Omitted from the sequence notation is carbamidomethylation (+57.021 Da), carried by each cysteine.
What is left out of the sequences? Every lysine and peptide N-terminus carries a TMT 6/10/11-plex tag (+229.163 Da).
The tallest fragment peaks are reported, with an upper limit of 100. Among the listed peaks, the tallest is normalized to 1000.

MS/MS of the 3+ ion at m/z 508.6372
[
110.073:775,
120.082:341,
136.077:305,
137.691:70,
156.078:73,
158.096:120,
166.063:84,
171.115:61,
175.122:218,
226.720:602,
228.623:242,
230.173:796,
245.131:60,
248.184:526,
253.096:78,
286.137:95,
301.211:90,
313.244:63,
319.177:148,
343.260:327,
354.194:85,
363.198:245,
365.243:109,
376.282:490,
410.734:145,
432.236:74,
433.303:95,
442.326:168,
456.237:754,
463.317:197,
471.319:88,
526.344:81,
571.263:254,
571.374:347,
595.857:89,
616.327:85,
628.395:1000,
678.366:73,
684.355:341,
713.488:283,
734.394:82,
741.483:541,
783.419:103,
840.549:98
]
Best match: LVEGLVLDHGSR, probability 0.50; else LVEGIVLDHGSR, probability 0.50
I/L variants: identical fragment masses.
Peak assignments for the first candidate: 628.395 is b4 | 230.173 is cleaved tag | 110.073 is H immonium | 456.237 is y4 | 741.483 is b5 | 571.374 is b3 | 684.355 is y6 | 343.260 is b1 | 713.488 is a5 | 571.263 is y5 | 228.623 is y4^2 | 175.122 is y1 | 442.326 is b2 | 319.177 is y3 | 158.096 is y1-NH3 | 783.419 is y7 | 840.549 is b6 | 286.137 is y5^2 | 253.096 is int DH | 171.115 is int GL | 245.131 is y2-NH3

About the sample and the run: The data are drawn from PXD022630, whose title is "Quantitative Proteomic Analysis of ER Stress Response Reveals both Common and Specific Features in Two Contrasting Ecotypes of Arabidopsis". The sample under study is from Arabidopsis thaliana. The sample: material: whole seedlings. Peptides were produced with trypsin as the protease. Spectra from Q Exactive, fragmentation method HCD.